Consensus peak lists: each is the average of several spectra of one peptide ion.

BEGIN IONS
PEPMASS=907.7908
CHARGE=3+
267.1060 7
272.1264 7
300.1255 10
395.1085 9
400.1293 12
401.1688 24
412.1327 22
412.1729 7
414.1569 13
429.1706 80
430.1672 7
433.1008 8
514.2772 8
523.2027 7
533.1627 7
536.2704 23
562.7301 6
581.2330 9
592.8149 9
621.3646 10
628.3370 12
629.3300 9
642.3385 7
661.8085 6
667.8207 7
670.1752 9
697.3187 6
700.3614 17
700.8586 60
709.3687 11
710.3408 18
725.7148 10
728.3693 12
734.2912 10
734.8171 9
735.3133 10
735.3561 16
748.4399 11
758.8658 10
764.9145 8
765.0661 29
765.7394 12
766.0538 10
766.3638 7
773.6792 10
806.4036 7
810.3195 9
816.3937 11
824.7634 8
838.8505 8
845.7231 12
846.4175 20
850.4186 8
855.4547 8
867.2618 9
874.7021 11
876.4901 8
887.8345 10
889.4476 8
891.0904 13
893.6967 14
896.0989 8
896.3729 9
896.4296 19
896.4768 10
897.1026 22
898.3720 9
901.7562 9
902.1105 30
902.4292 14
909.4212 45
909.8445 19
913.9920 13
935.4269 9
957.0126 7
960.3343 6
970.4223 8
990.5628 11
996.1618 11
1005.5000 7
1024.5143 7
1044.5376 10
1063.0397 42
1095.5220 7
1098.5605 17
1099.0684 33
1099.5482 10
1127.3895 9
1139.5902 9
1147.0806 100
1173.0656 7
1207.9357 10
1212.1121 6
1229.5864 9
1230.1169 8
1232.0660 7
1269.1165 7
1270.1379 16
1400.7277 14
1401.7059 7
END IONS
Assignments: y9 = 1005.5000, y13^2 = 700.3614, y18^2 = 957.0126, y20^2 +PD = 1063.0397, y21^2 +A = 1098.5605, y22^2 +P = 1147.0806, b3 +GQN = 300.1255, b4 +E = 429.1706, b9 = 896.3729, b13^2 = 661.8085, b14^2 +P = 710.3408, b15^2 +P = 758.8658, b4-17 = 412.1327, b16-18^2 = 806.4036, b17-17^2 = 850.4186, b24-18^2 = 1229.5864, a3 = 272.1264, a4 = 401.1688, prec-18^3 = 901.7562, prec-17^3 = 902.1105, NEPA internal = 412.1729, PDSN internal = 414.1569, b4 isotope = 430.1672, y21^2 isotope = 1099.0684
Potential peptides:
* GQNEPAPDSNLAKPPLSVEDTTVDVK 0.90
Mods: none
Calculated mass: 2720.3505 Da
Intensity explained: 36%
Backbone bonds with an ion: 10 of 25
Order not shown by the fragments: G1-N3, P7-D8, N10-K13, L16-S17, V18-K26

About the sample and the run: Taxon: Zea mays. Dissociation method: CID.